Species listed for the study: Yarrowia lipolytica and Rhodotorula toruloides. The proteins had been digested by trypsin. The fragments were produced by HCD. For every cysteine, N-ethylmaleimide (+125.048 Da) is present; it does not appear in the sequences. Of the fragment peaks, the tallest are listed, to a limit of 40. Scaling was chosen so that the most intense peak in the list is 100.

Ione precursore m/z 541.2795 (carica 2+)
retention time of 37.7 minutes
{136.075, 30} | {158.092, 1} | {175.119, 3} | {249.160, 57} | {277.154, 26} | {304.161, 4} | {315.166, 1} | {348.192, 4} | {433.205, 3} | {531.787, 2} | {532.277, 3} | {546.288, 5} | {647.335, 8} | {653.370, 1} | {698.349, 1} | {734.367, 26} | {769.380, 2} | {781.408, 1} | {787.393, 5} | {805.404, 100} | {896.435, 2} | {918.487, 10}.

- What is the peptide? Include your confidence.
  YLASTLEER (prob. 0.99)

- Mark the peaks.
  immonium Y (136.075), y1-NH3+ (158.092), y1+ (175.119), a2+ (249.160), b2+ (277.154), y2+ (304.161), y5-H2O++ (315.166), b3+ (348.192), y3+ (433.205), precursor-H2O++ (532.277), y4+ (546.288), y5+ (647.335), y6+ (734.367), y7-H2O+ (787.393), y7+ (805.404), y8+ (918.487)

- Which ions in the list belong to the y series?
  y1, y2, y3, y4, y5, y6, y7 and y8.

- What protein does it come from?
  FGENESH: predicted gene_3.98 protein (FGENESH: predicted gene_3.98, A0A0K3CF28, Rhodotorula toruloides), residues 813 to 821 (shared; other genes: 3).

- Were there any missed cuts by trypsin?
  No missed cleavages.